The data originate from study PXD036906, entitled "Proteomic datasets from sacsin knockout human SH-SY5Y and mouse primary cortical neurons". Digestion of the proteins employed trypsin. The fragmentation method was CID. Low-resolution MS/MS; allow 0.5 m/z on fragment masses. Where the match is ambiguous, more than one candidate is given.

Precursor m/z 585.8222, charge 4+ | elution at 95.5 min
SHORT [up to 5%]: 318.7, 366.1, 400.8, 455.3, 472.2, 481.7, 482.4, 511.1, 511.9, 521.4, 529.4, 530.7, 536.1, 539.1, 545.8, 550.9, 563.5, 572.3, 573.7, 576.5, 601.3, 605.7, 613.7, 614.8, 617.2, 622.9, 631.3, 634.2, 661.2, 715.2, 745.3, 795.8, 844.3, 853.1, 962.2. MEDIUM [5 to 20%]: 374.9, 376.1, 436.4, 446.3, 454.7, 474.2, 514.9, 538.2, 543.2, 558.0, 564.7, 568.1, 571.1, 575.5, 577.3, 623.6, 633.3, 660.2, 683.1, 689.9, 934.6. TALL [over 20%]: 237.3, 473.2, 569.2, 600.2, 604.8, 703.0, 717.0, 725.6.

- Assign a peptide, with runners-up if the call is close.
  [TMT6plex]-LIQFC[Carbamidomethyl]AIDELGTNYPK[TMT6plex]
Confidence: high, 99%

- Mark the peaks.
  725.6 y11²⁺
473.2 y2
237.3 y2²⁺
376.1 y1
689.9 y10²⁺
474.2 y2 13C
633.3 y9²⁺
454.7 y6²⁺